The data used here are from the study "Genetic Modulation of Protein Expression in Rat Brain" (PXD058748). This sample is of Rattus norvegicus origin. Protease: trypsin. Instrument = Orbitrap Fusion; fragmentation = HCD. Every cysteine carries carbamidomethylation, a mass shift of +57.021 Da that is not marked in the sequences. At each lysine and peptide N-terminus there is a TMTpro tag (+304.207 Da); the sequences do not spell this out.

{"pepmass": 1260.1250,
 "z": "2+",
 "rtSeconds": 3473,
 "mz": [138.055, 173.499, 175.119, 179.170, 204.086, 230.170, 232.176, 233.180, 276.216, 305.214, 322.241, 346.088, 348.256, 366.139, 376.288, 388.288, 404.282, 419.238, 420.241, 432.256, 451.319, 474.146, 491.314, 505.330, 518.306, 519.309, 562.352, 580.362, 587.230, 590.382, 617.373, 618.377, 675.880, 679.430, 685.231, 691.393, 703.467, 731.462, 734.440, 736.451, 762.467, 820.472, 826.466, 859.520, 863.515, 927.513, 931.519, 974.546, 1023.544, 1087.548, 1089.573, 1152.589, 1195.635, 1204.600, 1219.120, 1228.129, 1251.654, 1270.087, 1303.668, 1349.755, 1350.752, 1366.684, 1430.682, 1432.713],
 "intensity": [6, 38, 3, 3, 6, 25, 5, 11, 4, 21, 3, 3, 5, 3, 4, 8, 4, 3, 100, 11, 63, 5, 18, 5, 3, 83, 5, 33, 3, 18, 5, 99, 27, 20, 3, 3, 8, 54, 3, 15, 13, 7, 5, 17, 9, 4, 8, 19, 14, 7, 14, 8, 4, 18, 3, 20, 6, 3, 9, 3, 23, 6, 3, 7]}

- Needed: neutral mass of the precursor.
  2518.235 Da. Working: subtract the proton mass 1.00728 from the m/z, then multiply by 2.

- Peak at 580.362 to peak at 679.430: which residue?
  gap=99.068; residue=valine (V); residue mass=99.068

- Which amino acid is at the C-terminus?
  Lysine, K.

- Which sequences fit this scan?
  DVVIQDDDVECTM[Oxidation]VEK [0.99]

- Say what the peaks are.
  305.214: cleaved tag; 346.088: internal-DDD; 420.241: b(1)+; 451.319: y(1)+; 474.146: internal-QDDD; 491.314: a(2)+; 519.309: b(2)+; 562.352: y(2)-H2O+; 580.362: y(2)+; 590.382: a(3)+; 618.377: b(3)+; 679.430: y(3)+; 703.467: a(4)+; 731.462: b(4)+; 762.467: y(4)-CH4SO+; 826.466: y(4)+; 859.520: b(5)+; 863.515: y(5)-CH4SO+; 927.513: y(5)+; 974.546: b(6)+; 1023.544: y(6)-CH4SO+; 1087.548: y(6)+; 1089.573: b(7)+; 1152.589: y(7)-CH4SO+; 1204.600: b(8)+; 1228.129: prec-CH4SO++; 1251.654: y(8)-CH4SO+; 1303.668: b(9)+; 1366.684: y(9)-CH4SO+; 1430.682: y(9)+; 1432.713: b(10)+

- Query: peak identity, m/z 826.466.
  The identity of the m/z 826.466 peak is y(4)+: the last 4 residues (MVEK), charge 1+.

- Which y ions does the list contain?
  y1, y2, y3, y4, y5, y6 and y9.

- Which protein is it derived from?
  Protein kinase C alpha type (Prkca, P05696), residues 373 to 388 (other genes whose proteins hold it: 2).